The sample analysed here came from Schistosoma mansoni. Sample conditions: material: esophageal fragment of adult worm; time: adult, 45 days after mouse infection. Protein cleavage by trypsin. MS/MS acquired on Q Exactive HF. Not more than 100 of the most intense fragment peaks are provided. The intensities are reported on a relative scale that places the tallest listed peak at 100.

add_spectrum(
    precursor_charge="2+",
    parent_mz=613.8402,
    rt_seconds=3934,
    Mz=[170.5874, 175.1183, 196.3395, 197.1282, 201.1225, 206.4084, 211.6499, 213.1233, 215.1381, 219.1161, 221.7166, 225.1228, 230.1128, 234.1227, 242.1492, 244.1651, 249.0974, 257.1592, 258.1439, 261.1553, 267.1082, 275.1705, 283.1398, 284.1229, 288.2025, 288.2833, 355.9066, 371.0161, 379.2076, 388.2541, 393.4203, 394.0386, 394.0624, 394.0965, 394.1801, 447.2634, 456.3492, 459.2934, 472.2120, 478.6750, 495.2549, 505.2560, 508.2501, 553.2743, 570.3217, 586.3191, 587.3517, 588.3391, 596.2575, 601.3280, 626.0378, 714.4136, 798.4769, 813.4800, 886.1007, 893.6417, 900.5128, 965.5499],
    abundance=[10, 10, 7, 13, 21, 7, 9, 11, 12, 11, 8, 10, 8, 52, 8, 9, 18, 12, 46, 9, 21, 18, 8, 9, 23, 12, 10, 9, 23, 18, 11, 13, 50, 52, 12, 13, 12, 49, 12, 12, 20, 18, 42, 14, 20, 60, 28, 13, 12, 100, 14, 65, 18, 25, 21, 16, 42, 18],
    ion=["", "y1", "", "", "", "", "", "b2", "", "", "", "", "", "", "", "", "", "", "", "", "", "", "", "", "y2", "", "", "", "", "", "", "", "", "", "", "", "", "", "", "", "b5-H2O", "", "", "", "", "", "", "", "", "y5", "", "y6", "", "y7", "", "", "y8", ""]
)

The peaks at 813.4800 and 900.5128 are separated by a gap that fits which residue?
A gap of 87.0328 fits serine (S), residue mass 87.0320.

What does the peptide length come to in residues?
Its length is 11 residues.

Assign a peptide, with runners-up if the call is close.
{"(+42.01)-AVNSVIPSELR": "almost certain, 99%"}
Probable second peptide in the scan: IQHEIEDAEERADQAEQALQK [z=4] - b2 242.1492, y2 275.1705, b3 379.2076, y3 388.2541, y4 459.2934, b4 508.2501, y5 587.3517